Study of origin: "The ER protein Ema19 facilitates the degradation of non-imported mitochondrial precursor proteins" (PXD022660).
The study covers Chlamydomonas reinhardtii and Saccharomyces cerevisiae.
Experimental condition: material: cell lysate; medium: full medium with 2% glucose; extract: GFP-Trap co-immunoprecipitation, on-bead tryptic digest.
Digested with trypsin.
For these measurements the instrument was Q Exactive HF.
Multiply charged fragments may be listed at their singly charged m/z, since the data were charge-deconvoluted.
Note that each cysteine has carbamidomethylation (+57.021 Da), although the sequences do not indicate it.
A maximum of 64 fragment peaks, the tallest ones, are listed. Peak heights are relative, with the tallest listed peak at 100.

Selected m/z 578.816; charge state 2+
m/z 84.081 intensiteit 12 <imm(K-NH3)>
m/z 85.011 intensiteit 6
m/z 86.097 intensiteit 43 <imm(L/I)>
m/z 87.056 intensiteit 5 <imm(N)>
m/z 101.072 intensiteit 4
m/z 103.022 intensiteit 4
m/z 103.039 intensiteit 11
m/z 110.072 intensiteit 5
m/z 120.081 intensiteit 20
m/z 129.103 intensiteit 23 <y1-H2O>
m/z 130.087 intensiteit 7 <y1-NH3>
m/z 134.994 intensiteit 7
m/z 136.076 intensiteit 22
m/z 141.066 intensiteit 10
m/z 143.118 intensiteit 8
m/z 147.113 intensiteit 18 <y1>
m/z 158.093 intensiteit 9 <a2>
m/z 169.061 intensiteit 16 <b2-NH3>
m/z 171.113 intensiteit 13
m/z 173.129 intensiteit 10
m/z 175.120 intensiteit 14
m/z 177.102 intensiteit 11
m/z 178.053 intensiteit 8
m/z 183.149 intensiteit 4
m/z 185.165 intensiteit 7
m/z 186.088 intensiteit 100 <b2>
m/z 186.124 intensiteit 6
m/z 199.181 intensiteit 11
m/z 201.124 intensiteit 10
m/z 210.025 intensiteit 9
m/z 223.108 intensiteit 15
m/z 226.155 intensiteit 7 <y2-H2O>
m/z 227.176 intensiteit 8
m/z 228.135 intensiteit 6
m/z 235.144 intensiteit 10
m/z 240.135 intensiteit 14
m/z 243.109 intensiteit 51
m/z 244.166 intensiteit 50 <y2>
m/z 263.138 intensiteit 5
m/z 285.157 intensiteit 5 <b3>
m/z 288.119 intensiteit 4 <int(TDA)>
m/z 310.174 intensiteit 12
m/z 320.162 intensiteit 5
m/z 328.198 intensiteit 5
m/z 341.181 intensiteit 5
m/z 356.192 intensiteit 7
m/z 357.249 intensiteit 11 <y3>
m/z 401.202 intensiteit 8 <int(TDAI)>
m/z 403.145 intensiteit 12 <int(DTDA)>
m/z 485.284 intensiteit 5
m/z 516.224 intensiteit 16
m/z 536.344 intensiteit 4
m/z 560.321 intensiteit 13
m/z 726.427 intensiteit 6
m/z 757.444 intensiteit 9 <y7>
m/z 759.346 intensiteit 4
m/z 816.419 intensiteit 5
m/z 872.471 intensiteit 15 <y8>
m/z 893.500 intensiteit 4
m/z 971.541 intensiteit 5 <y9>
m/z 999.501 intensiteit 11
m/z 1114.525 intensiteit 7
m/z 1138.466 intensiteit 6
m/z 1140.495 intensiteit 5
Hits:
  ANVDTDAIIPK - 99%
Modifications: none
Chemical formula: C50H85N13O18
Theoretical neutral mass: 1155.6136 Da
Explained intensity: 46%
Taxon: Saccharomyces cerevisiae